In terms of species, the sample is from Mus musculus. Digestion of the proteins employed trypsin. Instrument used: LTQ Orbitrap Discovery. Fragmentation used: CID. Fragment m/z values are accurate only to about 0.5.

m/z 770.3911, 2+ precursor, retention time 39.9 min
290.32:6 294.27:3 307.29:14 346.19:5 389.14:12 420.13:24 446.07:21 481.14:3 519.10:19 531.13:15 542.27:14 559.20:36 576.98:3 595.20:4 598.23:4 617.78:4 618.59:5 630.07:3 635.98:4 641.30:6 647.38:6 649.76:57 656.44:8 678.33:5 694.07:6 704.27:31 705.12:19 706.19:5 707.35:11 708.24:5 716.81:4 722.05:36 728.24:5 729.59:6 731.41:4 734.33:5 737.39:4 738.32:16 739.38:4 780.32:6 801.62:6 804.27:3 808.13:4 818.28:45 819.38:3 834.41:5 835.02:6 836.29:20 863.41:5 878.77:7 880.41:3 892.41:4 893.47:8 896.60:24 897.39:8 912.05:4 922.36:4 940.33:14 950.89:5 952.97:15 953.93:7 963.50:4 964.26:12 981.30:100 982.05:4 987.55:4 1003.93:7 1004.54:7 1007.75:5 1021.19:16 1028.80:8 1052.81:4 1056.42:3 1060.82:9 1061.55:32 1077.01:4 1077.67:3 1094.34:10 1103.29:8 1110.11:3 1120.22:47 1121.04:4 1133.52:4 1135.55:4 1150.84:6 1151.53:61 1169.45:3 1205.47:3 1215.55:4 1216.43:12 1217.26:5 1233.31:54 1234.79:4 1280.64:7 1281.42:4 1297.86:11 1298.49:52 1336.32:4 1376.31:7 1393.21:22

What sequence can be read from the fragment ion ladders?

The precursor at m/z 770.3911 with charge 2+ has a neutral mass of 1538.768 Da.

We read the y series from the C-terminus, starting from water plus a proton (19.018):
y2 307.29: +288.27 = a gap that may be C(+57.02) + K/Q (this step gives no order)
y3 420.13: +112.84 = L/I
y4 519.10: +98.97 = V
y5 647.38: +128.28 = K/Q
y6 704.27: +56.89 = G
y7 818.28: +114.01 = N
y8 981.30: +163.02 = Y
y9 1094.34: +113.04 = L/I
y10 1151.53: +57.19 = G
y11 1298.49: +146.96 = tentatively F, or M(+15.99)
Final y -> MH+: 241.28 = a gap that may be K/Q + L/I (this step gives no order)

b ions, from the N-terminus, starting at a proton (1.007):
b ion 389.14: +388.13 = a gap, not read here
b ion 446.07: +56.93 = G
b ion 559.20: +113.13 = L/I
b ion 722.05: +162.85 = Y
b ion 836.29: +114.24 = N
b ion 893.47: +57.18 = G
b ion 1021.19: +127.72 = K/Q
b ion 1120.22: +99.03 = V
b ion 1233.31: +113.09 = L/I
Whole peptide (MH+, less water) minus the last b ion: 288.45 = a gap that may be C(+57.02) + K/Q (this step gives no order)

These steps get as far as [241.28 Da][146.96 Da]GLYNG(K/Q)VL[288.27 Da], leaving the gaps open. Each L may be isoleucine.

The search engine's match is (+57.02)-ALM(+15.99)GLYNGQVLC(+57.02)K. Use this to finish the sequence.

The gap of 241.28 is (+57.02)-AL, calculated 241.143.
The gap of 146.96 is M(+15.99), calculated 147.035.
The gap of 288.27 is C(+57.02)K, calculated 288.126.
The peptide's calculated mass is 1538.759 Da.

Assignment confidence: high, 90%
Explained peaks: {"y2": 307.29, "b3": 389.14, "y3": 420.13, "b4": 446.07, "y4": 519.10, "a5": 531.13, "b5": 559.20, "y5": 647.38, "y11++": 649.76, "y6": 704.27, "b6": 722.05, "y7": 818.28, "b7": 836.29, "b8": 893.47, "y8-NH3": 964.26, "y8": 981.30, "b9": 1021.19, "y9": 1094.34, "b10-NH3": 1103.29, "b10": 1120.22, "b10 iso1": 1121.04, "y10": 1151.53, "b11-H2O": 1215.55, "b11-NH3": 1216.43, "b11-NH3 iso1": 1217.26, "b11": 1233.31, "y11": 1298.49}